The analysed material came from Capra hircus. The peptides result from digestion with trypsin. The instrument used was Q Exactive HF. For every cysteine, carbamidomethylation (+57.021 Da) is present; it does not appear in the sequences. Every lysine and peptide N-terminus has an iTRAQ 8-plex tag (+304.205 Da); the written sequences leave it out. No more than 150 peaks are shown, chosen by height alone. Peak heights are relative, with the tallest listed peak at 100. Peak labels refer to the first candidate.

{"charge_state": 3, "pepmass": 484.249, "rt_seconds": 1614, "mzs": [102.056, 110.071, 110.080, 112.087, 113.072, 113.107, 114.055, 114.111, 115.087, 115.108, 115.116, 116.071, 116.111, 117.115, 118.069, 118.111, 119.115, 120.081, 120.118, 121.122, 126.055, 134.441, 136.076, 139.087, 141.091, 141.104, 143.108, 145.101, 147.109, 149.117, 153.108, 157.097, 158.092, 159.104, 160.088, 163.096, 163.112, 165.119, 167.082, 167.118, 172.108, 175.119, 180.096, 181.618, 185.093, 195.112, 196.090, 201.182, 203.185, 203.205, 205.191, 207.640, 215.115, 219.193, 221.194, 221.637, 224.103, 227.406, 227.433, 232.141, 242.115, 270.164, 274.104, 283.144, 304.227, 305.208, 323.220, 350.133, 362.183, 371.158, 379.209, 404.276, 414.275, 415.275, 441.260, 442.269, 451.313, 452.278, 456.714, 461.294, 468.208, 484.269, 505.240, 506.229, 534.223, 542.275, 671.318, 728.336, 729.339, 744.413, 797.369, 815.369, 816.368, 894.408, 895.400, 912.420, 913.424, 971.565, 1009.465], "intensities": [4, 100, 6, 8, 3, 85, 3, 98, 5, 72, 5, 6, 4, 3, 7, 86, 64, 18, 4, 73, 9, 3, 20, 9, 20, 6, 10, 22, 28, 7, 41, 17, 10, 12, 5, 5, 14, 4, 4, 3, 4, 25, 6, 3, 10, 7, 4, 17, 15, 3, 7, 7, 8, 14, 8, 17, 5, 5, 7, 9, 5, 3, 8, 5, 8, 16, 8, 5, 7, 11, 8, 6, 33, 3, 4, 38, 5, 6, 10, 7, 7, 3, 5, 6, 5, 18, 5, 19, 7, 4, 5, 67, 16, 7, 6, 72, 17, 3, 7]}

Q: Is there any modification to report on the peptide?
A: Modifications to report: none.

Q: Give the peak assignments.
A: 175.119 y1 +R, 232.141 y2 +G, 379.209 y3 +F, 542.275 y4 +Y, 671.318 y5 +E, 728.336 y6 +G, 815.369 y7 +S, 912.420 y8 +P, 456.714 y8++, 1009.465 y9 +P, 505.240 y9++, 442.269 b1 +H, 221.637 b1++, 270.164 b2++ +P, 158.092 y1-NH3, 215.115 y2-NH3, 362.183 y3-NH3, 797.369 y7-H2O, 894.408 y8-H2O, 895.400 y8-NH3, 414.275 a1, 157.097 int(PS-CO), 167.082 int(PS-H2O), 167.118 int(PP-CO), 185.093 int(PS), 195.112 int(PP), 224.103 int(PSG-H2O), 242.115 int(PSG), 274.104 int(SGE), 350.133 int(GEY), 371.158 int(PSGE), 468.208 int(PPSGE), 534.223 int(PSGEY), 102.056 imm. E, 110.071 imm. H, 112.087 imm. R-NH3, 136.076 imm. Y, 113.107 reporter, 114.111 reporter, 115.108 reporter, 115.116 reporter, 116.111 reporter, 117.115 reporter, 118.111 reporter, 119.115 reporter, 120.118 reporter, 121.122 reporter, 415.275 a1 13C, 729.339 y6 13C, 816.368 y7 13C, 913.424 y8 13C

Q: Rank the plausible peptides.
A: HPPSGEYFGR
ID confidence: 99%
Could also be: nothing close

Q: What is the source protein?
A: LIM zinc-binding domain-containing protein (A0A8C2RQW8), residues 334 to 343 (shared; other genes: 1).

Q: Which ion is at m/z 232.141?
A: At m/z 232.141: y2, corresponding to the last 2 residues (GR), charge 1+.